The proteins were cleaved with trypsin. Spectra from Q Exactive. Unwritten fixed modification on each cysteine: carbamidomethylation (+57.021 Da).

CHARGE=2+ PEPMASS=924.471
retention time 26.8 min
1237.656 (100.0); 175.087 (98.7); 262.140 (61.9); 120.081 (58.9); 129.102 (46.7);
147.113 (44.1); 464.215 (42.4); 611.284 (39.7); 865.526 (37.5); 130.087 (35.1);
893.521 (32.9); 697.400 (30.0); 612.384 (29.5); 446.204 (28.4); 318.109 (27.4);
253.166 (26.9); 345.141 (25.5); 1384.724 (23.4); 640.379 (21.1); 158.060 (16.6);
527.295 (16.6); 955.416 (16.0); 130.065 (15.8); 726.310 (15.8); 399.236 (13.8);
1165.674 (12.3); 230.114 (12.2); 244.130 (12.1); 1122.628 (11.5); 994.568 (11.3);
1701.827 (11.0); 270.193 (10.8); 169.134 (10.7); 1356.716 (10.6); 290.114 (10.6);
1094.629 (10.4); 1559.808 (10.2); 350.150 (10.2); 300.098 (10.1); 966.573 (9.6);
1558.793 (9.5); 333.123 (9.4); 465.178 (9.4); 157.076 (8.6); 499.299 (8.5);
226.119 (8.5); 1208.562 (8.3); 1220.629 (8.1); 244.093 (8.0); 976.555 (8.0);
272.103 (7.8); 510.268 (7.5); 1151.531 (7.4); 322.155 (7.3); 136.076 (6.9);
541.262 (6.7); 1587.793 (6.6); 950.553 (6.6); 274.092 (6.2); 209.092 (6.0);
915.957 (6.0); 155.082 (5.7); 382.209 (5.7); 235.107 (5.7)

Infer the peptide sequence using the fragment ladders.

Converting the precursor at m/z 924.471 (2+) to neutral mass gives 1846.927 Da.

With water plus a proton (19.018) as the starting point, the y ladder from the C-terminus reads:
y1 147.113: +128.095 = K
y2 262.140: +115.027 = D
y 464.215: +202.075 = a gap (could be A + M, or D + S, in either order)
y 611.284: +147.069 = F
y 726.310: +115.026 = D
y 955.416: +229.106 = a gap (could be Q + T, in either order)
y 1151.531: +196.115 = a gap (could be P + V, in either order)
y 1208.562: +57.031 = G
From the last y ion to the whole peptide (MH+): 639.37 = a gap of unknown composition

For the b series, read from the N-terminus and start from a proton (1.007):
b2 270.193: +269.186 = a gap (could be L/I + R, in either order)
b3 399.236: +129.043 = E
b4 527.295: +128.059 = Q
b5 640.379: +113.084 = L/I
b6 697.400: +57.021 = G
b8 893.521: +196.121 = a gap (could be P + V, in either order)
b9 994.568: +101.047 = T
b10 1122.628: +128.060 = Q
b11 1237.656: +115.028 = D
b12 1384.724: +147.068 = F
b14 1701.827: +317.103 = a gap (could be M + W, in either order)
The last b ion falls 128.10 short of MH+ minus water, which corresponds to K

From these steps alone: (269.186 Da)EQLG(196.121 Da)TQDF(202.075 Da)DK. Leu and Ile weigh the same, so both are written L.

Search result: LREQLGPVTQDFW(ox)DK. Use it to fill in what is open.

- LR: calculated 269.185, observed 269.186
- PV: calculated 196.121, observed 196.121
- W(ox): calculated 202.074, observed 202.075
Total: 1846.921 Da calculated, 1846.927 Da from the precursor.

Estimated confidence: 90%
Labelled peaks:
147.113 → y1
262.140 → y2
464.215 → y3
611.284 → y4
726.310 → y5
955.416 → y7
1151.531 → y9
1208.562 → y10
270.193 → b2
399.236 → b3
527.295 → b4
640.379 → b5
697.400 → b6
893.521 → b8
994.568 → b9
1122.628 → b10
1237.656 → b11
1384.724 → b12
1701.827 → b14
129.102 → y1-H2O
130.087 → y1-NH3
244.130 → y2-H2O
446.204 → y3-H2O
253.166 → b2-NH3
382.209 → b3-NH3
510.268 → b4-NH3
976.555 → b9-H2O
1220.629 → b11-NH3
499.299 → a4
612.384 → a5
865.526 → a8
966.573 → a9
1094.629 → a10
915.957 → parent-NH3++
155.082 → internal-GP
230.114 → internal-TQ
244.093 → internal-QD
290.114 → internal-W(ox)D-CO
318.109 → internal-W(ox)D
322.155 → internal-FW(ox)-CO
345.141 → internal-TQD
350.150 → internal-FW(ox)
465.178 → internal-DFW(ox)
541.262 → internal-PVTQD
120.081 → immonium F